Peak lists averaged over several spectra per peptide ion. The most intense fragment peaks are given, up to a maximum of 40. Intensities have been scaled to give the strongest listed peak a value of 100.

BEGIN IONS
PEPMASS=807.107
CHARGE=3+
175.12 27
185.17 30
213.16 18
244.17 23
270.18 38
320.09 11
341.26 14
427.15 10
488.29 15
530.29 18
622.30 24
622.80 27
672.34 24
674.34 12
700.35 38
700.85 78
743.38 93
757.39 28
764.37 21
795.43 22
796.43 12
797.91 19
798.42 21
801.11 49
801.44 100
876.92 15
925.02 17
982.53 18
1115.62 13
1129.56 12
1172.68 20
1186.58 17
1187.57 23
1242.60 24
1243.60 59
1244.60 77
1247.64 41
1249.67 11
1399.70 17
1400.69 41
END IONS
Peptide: QTLIDHLNQKNSGPDKLTLQR - low
Matched peaks: 175.12 is y1, 801.11 is parent-H2O^3, 801.44 is parent-NH3^3, 925.02 is y16^2, 982.53 is y17^2

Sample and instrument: The sample was sourced from Escherichia coli. Which fragmentation method? HCD.